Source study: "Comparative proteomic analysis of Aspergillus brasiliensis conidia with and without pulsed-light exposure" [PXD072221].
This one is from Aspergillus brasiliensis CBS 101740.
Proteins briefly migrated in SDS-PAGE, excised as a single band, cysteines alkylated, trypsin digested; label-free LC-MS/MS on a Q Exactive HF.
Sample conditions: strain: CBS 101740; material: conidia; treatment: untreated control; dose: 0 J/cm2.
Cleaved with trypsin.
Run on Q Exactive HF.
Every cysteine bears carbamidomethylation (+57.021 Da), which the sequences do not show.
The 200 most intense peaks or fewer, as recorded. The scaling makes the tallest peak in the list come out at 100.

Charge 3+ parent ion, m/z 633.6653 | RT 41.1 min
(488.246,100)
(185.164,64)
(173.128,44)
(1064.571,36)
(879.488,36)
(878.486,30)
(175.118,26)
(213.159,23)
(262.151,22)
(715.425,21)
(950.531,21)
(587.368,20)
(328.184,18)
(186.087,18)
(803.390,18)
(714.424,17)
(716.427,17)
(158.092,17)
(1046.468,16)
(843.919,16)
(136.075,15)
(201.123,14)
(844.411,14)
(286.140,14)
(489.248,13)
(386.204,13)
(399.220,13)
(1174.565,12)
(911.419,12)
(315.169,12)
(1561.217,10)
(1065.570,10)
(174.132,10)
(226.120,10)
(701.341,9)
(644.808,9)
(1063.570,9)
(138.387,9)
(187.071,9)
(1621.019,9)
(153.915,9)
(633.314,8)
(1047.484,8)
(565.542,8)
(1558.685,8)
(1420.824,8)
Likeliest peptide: LVDAVLNKNESLDPESR (secure)
PTMs: none | Theoretical neutral mass: 1897.9745 Da | Mass error: -0.2 ppm | Cleavages seen: 11 of 16 | Source protein: Peptidase M3A/M3B catalytic domain-containing protein (ASPBRDRAFT_54188, A0A1L9UL03) | Location: 112-128 | Organism: Aspergillus brasiliensis | Neutral mass: 1897.974 Da | Stretches of unproven order: L1-V2, N9-E10, S11-D13, P14-E15
Explained peaks: 175.118 = y1 | 262.151 = y2 | 488.246 = y4 | 803.390 = y7 | 1046.468 = y9 | 1174.565 = y10 | 644.808 = y11++ | 701.341 = y12++ | 843.919 = y15++ | 213.159 = b2 | 328.184 = b3 | 399.220 = b4 | 158.092 = y1-NH3 | 950.531 = b9-NH3 | 185.164 = a2 | 173.128 = internal SL-CO | 187.071 = internal DA | 201.123 = internal SL | 286.140 = internal VDA | 174.132 = internal SL-CO M+1 | 489.248 = y4 M+1